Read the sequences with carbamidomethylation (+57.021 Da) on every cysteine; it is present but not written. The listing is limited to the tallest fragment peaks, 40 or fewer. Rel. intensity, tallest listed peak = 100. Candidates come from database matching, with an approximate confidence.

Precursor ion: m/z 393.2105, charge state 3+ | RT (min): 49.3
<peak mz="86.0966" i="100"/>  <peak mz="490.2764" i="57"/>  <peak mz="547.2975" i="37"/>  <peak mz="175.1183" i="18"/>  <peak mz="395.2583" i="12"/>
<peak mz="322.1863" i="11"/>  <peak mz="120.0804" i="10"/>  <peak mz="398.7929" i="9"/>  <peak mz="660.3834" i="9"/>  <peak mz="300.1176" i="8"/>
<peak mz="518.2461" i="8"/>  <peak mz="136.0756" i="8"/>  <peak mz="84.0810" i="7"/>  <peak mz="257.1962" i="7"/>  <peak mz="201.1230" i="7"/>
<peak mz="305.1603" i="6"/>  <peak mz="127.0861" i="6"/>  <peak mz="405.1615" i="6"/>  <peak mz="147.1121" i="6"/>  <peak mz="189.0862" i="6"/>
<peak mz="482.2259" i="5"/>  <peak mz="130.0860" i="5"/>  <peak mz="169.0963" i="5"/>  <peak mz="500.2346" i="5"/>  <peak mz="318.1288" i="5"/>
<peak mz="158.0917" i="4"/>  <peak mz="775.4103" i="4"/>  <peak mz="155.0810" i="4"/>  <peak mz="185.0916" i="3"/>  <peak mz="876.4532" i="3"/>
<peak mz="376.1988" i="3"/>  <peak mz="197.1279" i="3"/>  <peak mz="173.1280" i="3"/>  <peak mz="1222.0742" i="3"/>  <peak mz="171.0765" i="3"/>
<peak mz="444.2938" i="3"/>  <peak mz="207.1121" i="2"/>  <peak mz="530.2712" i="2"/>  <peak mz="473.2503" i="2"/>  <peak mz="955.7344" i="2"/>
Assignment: ISTTDLGPAFR (0.99)
Modifications: none
Formula: C52H84N14O17
Calculated monoisotopic mass: 1176.6139 Da
Precursor error: -3.6 ppm
Intensity explained: 82%
Backbone bonds with an ion: 8 of 10
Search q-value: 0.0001
Precursor neutral mass: 1176.610 Da
What each peak is: 86.0966 [immonium L/I], 120.0804 [immonium F], 127.0861 [int GP-28], 155.0810 [int GP], 158.0917 [y1-17], 169.0963 [int PA], 171.0765 [int ST-18], 173.1280 [a2], 175.1183 [y1], 189.0862 [int ST], 201.1230 [b2], 300.1176 [int TTD-18], 305.1603 [y2-17], 318.1288 [int TTD], 322.1863 [y2], 376.1988 [y3-17], 405.1615 [int STTD], 473.2503 [y4-17], 490.2764 [y4], 500.2346 [b5-18], 518.2461 [b5], 530.2712 [y5-17], 547.2975 [y5], 660.3834 [y6], 775.4103 [y7], 876.4532 [y8]

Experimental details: The sample is from Schistosoma mansoni. Conditions of this sample: material: esophageal fragment of adult worm; time: adult, 45 days after mouse infection. Protein cleavage by trypsin. Spectrometer: Q Exactive HF.